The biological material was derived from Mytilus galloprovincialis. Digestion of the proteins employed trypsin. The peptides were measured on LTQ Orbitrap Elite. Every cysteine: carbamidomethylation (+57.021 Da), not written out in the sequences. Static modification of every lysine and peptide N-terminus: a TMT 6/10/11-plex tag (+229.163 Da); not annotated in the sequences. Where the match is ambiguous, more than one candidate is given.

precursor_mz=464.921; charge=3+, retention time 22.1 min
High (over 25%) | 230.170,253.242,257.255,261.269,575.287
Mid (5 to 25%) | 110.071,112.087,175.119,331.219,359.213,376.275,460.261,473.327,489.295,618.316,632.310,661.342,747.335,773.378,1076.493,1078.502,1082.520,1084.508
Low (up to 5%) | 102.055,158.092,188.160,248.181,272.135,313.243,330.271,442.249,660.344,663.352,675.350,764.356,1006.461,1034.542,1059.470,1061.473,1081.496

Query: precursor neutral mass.
Take the m/z, subtract 1.00728, multiply what remains by 3, and you get 1391.741 Da.

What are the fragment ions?
175.119 y1 | 1034.542 y7 | 359.213 b1 | 460.261 b2 | 575.287 b3 | 632.310 b4 | 747.335 b5 | 158.092 y1-NH3 | 272.135 y2-NH3 | 442.249 b2-H2O | 331.219 a1 | 102.055 imm E | 112.087 imm R-NH3 | 230.170 cleaved tag

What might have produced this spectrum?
{"ETDGDKNR": "99%"}

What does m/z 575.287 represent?
The annotation at m/z 575.287 is b3, which stands for the first 3 residues (ETD), charge 1+.

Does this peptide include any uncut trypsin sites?
1: after K6.

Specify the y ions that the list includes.
y1 and y7.